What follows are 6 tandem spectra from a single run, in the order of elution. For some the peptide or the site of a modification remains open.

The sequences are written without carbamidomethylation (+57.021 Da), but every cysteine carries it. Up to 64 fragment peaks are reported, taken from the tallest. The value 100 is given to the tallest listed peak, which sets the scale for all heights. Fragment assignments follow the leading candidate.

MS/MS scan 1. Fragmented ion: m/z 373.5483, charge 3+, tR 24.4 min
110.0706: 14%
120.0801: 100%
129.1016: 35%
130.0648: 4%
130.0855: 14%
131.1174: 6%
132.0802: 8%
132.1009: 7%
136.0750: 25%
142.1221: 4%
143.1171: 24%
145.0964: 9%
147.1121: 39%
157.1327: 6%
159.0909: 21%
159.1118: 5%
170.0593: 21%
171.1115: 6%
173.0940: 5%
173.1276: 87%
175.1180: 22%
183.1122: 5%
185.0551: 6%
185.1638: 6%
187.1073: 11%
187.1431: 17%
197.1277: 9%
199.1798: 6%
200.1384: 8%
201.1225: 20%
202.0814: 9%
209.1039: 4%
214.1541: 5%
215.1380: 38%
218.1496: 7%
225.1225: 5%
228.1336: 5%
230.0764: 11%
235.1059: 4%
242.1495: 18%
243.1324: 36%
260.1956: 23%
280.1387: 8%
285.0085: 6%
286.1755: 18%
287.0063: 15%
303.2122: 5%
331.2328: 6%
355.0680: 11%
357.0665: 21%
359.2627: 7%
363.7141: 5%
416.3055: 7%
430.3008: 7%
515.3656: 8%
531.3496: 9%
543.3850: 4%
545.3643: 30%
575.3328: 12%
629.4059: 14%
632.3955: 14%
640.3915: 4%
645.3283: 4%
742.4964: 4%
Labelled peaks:
y1 +R 175.1180
y2 +K 303.2122
y4 +VI 515.3656
y5 +N 629.4059
y6 +L 742.4964
y3-NH3^2+ 200.1384
a2 235.1059
imm F 120.0801
Possible peptides:
#1 FDNLNVIKR	90%
#2 ISEITDSILK	5%
Another sequence also explains some of the peaks.

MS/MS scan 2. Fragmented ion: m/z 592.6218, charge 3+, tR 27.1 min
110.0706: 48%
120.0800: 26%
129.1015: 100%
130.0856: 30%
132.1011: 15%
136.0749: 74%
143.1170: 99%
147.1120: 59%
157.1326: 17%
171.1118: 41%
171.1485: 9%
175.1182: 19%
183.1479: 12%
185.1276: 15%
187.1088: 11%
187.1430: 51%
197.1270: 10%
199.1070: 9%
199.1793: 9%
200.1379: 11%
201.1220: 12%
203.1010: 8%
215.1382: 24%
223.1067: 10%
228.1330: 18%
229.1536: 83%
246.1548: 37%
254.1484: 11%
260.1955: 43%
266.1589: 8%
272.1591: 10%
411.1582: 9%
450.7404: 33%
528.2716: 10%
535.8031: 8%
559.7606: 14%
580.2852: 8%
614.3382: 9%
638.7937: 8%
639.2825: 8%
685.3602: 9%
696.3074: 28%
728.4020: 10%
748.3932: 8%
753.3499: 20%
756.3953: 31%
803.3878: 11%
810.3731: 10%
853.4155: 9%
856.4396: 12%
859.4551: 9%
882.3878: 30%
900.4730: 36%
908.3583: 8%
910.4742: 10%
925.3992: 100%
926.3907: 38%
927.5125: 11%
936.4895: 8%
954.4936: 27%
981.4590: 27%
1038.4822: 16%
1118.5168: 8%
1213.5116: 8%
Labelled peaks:
y1 +R 175.1182
y2 +A 246.1548
y6 753.3499
y7 +E 882.3878
y8 +V 981.4590
y9 +H 1118.5168
y9^2+ 559.7606
y11^2+ +SA 638.7937
y12^2+ +N(+0.98) 696.3074
b2 +GI 171.1118
b3 +T 272.1591
y4-NH3^2+ 223.1067
b3-H2O 254.1484
a2 143.1170
internal N(+0.98)SAH 411.1582
imm H 110.0706
imm Y 136.0749
Possible peptides:
#1 GITIN(+0.98)SAHVEYQTDAR	95%

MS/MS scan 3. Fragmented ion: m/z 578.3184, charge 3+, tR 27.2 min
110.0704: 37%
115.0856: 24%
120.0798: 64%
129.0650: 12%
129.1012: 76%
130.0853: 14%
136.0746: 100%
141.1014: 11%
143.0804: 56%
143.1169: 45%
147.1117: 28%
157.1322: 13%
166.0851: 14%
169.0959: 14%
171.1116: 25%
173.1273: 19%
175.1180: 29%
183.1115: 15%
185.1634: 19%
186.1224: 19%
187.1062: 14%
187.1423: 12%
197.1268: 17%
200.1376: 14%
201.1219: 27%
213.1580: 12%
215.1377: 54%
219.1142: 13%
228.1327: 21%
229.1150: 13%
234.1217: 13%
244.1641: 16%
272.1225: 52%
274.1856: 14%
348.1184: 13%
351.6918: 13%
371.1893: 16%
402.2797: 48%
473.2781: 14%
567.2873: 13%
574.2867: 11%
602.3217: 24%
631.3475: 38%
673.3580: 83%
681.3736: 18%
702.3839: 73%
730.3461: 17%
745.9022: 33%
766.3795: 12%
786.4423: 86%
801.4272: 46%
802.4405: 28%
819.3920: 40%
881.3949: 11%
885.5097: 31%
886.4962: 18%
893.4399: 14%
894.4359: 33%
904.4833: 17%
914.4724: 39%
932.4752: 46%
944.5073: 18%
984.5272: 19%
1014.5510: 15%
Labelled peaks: no ion series assigned
Possible peptides: no peptide assigned

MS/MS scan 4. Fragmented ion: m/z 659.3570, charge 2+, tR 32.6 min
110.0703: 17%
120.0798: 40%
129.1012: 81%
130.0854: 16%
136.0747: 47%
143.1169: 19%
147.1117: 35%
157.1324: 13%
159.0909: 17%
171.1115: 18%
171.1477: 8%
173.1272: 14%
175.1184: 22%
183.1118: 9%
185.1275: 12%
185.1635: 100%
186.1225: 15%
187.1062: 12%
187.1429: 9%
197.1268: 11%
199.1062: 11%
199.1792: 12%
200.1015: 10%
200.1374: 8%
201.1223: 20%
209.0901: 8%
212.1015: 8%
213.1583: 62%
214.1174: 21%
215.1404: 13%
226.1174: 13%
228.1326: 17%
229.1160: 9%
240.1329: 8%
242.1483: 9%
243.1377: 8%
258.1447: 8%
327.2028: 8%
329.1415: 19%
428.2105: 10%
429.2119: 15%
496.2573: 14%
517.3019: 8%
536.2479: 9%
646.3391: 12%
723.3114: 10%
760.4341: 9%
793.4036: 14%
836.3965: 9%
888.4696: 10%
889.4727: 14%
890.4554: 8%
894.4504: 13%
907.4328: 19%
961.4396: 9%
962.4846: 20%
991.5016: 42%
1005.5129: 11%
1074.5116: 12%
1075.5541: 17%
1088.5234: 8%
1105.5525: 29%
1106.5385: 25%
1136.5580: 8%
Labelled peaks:
y1 +K 147.1117
y4 +QLE 517.3019
y5 +E 646.3391
y6 +F 793.4036
y7 +T 894.4504
y8 +P 991.5016
y8^2+ 496.2573
y9 +N 1105.5525
b2 +VI 213.1583
b3 +N 327.2028
y1-H2O 129.1012
y1-NH3 130.0854
y2-H2O 258.1447
y9-NH3 1088.5234
a2 185.1635
imm F 120.0798
Possible peptides:
#1 VINPTFEQLEK	99%

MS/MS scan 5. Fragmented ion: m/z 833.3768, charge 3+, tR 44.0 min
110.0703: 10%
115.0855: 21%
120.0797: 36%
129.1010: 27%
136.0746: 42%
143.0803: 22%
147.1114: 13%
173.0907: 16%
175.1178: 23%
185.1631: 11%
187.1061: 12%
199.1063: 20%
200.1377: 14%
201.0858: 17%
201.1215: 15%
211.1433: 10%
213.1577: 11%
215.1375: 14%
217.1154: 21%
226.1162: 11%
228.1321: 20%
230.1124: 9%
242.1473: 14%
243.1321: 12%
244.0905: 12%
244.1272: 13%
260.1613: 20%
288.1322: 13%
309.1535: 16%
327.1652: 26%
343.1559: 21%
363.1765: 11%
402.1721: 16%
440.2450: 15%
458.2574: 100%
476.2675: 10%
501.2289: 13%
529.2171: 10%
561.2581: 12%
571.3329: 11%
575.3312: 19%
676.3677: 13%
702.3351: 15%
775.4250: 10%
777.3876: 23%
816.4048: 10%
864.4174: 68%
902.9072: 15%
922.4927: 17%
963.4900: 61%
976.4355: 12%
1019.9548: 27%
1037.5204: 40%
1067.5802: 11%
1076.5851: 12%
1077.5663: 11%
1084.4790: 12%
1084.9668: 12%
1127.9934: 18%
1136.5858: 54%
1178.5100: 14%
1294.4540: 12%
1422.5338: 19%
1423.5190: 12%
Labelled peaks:
y1 +R 175.1178
y3 +GM 363.1765
y4 +I 476.2675
y5 +V 575.3312
y7 +SD 777.3876
y8 +S 864.4174
y9 +V 963.4900
y10 +I 1076.5851
y16^2+ 902.9072
y17^2+ +F 976.4355
y18^2+ +S 1019.9548
y19^2+ +E 1084.4790
y20^2+ +S 1127.9934
y21^2+ +T 1178.5100
b2 +AA 143.0803
b3 +T 244.1272
b13 1422.5338
b3-H2O 226.1162
b6-H2O 529.2171
a2 115.0855
imm F 120.0797
imm Y 136.0746
Possible peptides:
#1 AATSESFGYNEDQIVSSDVIGMR and a sodium ion in place of a proton (+21.982 Da), position not fixed by the fragments	90%

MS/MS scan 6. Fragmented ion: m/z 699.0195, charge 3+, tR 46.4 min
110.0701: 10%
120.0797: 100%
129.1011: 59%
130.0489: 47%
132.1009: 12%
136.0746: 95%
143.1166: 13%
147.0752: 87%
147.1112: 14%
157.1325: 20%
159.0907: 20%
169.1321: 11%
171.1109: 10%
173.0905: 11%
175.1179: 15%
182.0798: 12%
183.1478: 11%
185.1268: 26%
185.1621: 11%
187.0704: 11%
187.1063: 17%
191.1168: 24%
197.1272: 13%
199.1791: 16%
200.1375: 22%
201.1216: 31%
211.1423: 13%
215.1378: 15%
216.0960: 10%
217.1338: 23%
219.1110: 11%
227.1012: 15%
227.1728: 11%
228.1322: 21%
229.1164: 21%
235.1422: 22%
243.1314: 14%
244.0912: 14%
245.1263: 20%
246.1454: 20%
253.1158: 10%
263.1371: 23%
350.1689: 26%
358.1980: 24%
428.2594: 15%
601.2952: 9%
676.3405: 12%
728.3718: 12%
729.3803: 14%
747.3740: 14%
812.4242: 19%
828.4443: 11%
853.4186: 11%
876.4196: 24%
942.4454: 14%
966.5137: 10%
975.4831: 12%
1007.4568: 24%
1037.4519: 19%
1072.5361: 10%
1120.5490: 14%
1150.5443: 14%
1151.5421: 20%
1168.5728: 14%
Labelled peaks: no ion series assigned
Possible peptides: no confident match

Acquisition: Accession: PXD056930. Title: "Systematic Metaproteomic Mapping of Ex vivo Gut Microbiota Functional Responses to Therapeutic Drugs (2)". Experimental condition: organism: human gut metagenome; material: feces (ex vivo cultured gut microbiota). The proteins underwent trypsin digestion. These are HCD spectra acquired on Orbitrap Exploris 480.